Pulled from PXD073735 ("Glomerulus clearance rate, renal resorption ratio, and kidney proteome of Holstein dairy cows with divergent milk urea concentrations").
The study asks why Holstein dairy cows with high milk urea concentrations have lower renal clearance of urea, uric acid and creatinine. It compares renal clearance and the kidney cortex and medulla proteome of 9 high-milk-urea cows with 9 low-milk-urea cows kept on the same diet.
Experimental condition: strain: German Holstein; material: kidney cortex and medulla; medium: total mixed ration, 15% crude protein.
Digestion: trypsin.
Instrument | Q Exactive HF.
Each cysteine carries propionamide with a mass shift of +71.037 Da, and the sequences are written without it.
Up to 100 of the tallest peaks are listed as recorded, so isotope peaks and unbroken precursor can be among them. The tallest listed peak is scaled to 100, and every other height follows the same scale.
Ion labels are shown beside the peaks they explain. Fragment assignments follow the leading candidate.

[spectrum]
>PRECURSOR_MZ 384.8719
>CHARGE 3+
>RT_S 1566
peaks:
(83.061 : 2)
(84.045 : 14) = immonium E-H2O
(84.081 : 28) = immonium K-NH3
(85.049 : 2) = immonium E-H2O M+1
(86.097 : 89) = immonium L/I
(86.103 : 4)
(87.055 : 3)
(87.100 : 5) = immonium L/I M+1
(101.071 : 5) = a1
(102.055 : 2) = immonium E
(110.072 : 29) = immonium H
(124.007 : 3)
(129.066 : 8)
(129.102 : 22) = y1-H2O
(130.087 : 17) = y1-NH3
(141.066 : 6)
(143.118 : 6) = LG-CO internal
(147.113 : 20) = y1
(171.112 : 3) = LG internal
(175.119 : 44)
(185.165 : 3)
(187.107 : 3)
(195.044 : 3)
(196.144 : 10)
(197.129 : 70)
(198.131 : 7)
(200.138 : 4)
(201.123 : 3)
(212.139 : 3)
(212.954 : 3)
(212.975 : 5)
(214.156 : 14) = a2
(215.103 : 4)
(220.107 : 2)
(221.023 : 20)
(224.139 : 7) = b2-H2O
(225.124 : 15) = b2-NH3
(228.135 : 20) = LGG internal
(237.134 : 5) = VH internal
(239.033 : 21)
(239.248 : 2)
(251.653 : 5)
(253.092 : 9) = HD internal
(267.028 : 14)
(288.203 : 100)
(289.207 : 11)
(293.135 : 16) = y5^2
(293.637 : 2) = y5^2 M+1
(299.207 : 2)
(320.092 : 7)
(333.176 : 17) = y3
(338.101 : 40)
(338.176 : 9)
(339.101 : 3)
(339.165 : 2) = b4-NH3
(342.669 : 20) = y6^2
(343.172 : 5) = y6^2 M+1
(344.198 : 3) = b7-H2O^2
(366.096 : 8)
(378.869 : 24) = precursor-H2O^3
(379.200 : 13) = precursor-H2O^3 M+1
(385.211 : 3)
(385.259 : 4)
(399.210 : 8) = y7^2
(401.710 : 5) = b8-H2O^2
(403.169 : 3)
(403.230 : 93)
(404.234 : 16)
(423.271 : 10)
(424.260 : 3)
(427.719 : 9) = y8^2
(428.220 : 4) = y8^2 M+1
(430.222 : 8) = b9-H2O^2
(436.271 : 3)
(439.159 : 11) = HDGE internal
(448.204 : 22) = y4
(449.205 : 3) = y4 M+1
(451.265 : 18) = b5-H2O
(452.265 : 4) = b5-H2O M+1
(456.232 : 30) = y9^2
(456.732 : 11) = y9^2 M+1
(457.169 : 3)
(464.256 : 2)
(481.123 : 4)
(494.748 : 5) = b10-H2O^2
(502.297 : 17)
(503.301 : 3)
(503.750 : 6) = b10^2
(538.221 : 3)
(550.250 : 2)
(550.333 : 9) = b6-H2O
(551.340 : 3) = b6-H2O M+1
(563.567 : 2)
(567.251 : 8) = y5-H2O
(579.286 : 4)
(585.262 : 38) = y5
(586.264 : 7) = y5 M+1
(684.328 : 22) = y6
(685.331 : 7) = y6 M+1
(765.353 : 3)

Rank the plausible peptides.
QLGGIVHDGEK - 99%

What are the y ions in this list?
y1, y3, y4, y5, y6, y7, y8 and y9.

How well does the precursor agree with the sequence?
The deviation from the calculated m/z of 384.8718 is +0.3 ppm.

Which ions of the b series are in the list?
b10.